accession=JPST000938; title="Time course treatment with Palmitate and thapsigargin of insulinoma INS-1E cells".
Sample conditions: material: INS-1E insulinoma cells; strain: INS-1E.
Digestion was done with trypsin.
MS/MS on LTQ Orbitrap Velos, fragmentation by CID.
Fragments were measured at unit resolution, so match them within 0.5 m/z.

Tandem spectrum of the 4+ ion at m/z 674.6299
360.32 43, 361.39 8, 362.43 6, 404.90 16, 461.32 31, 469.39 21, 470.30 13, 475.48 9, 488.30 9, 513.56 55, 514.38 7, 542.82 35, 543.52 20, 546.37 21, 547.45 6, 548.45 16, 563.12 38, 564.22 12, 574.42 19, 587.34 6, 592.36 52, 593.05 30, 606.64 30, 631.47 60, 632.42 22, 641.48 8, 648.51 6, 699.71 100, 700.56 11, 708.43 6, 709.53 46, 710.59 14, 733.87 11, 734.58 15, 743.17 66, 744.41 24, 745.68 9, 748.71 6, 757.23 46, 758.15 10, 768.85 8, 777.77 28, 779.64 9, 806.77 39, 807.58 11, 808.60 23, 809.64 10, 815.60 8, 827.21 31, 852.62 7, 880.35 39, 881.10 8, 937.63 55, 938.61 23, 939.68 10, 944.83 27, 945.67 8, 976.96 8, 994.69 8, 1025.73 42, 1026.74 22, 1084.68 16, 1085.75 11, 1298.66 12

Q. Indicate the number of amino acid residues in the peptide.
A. Residues: 23.

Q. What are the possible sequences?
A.
- [iTRAQ8plex]-GIAYVEFVDVSSVPLAIGLTGQR [99%]

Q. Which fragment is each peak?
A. 699.71 is y14 2+ | 743.17 is b11 2+ | 631.47 is y6 | 513.56 is y10 2+ | 937.63 is b6 | 757.23 is y15 2+ | 709.53 is b4 | 360.32 is y3 | 1025.73 is y10 | 880.35 is y17 2+ | 806.77 is y16 2+ | 563.12 is y11 2+ | 461.32 is y4 | 827.21 is b13-H2O 2+ | 606.64 is y12 2+ | 944.83 is y18 2+ | 938.61 is b6 isotope | 808.60 is b5 | 1026.74 is y10 isotope | 632.42 is y6 isotope | 546.37 is b3 | 469.39 is b6 2+ | 574.42 is y5 | 1084.68 is b7 | 710.59 is b4 isotope | 1298.66 is b9 or y13 | 1085.75 is b7 isotope | 809.64 is b5 isotope | 475.48 is b2 | 815.60 is y8 | 361.39 is y3 isotope | 976.96 is b16 2+ | 547.45 is b3 isotope

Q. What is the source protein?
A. RNA-binding protein 39 (Rbm39, Q5BJP4, Rattus norvegicus), residues 195 to 217.